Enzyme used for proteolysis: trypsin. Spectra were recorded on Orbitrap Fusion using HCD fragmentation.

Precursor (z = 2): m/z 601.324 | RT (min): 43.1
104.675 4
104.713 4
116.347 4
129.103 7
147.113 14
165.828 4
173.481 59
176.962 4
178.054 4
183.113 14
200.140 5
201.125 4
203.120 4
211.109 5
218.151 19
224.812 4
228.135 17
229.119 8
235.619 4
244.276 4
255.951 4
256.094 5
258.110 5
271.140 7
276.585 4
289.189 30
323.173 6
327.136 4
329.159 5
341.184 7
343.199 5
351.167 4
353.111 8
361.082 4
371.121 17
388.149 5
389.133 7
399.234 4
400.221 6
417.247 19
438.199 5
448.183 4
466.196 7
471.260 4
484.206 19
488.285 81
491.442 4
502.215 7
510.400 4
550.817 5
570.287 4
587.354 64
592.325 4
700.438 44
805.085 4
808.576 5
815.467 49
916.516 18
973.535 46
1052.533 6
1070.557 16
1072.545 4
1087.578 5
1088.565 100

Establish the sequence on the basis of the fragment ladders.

A neutral mass of 1200.633 Da follows from the precursor at m/z 601.324 with charge 2+.

y fragments, read from the C-terminus, starting with one water and one proton (19.018):
y1 147.113: +128.095 = K
y2 218.151: +71.038 = A
y3 289.189: +71.038 = A
y4 417.247: +128.058 = Q
y5 488.285: +71.038 = A
y6 587.354: +99.069 = V
y7 700.438: +113.084 = L/I
y8 815.467: +115.029 = D
y9 916.516: +101.049 = T
y10 973.535: +57.019 = G
y11 1088.565: +115.030 = possibly D
Mass difference, last y ion to MH+: 113.08 = L/I

Take a proton (1.007) as the start and read the b series from the N-terminus:
b2 229.119: +228.112 = a gap that fits D + L/I, or E + V, or M + P (order open)
b? 502.215: +273.096 = a gap that fits C(+57.02) + L/I, or S + W (order open)

Combined: L[gap 115.030]GTDLVAQAAK. These steps give only the mass of each gap. L is written for L/I.

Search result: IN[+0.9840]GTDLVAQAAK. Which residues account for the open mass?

115.030: N[+0.9840], 115.027 by calculation
Whole peptide: calculated 1200.635 Da, measured 1200.633.

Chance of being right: 98%
Ion assignments: {"147.113": "y_1", "218.151": "y_2", "289.189": "y_3", "417.247": "y_4", "488.285": "y_5", "587.354": "y_6", "700.438": "y_7", "815.467": "y_8", "916.516": "y_9", "973.535": "y_10", "1088.565": "y_11", "229.119": "b_2", "502.215": "b_5", "129.103": "y_1-18", "200.140": "y_2-18", "400.221": "y_4-17", "471.260": "y_5-17", "399.234": "y_8-18^2+", "1070.557": "y_11-18", "211.109": "b_2-18", "484.206": "b_5-18", "201.125": "a_2", "592.325": "precursor-18^2+", "271.140": "internal-AQA", "389.133": "internal-N[+0.9840]GTD"}